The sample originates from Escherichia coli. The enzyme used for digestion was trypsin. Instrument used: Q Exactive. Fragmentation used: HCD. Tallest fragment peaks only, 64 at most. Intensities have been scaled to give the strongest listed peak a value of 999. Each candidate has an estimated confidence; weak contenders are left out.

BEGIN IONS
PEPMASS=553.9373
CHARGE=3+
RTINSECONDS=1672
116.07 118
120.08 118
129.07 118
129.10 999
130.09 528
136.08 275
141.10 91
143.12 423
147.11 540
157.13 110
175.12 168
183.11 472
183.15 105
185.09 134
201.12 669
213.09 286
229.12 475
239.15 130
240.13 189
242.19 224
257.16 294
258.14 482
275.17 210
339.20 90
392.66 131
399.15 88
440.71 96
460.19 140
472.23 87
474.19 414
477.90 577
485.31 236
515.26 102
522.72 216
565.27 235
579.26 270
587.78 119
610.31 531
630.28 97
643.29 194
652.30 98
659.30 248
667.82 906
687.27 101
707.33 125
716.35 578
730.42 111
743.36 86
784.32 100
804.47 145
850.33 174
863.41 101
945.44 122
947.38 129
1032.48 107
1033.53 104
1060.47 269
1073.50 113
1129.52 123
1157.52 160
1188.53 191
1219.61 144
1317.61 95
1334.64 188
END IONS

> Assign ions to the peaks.
147.11 is y1 +K, 275.17 is y2 +Q, 485.31 is y4 +PL, 804.47 is y6 +RY, 1219.61 is y10, 610.31 is y10++, 1334.64 is y11 +N[+0.9840], 667.82 is y11++, 716.35 is y12++ +P, 477.90 is y12+++, 229.12 is b2 +ID, 129.10 is y1-H2O, 130.09 is y1-NH3, 257.16 is y2-H2O, 258.14 is y2-NH3, 1317.61 is y11-NH3, 659.30 is y11-NH3++, 707.33 is y12-H2O++, 201.12 is a2, 185.09 is int DP-CO, 213.09 is int DP, 339.20 is int PLQ, 399.15 is int PN[+0.9840]GE, 136.08 is immonium Y

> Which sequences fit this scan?
IDPN[+0.9840]GENDRYPLQK
How sure: secure, 99%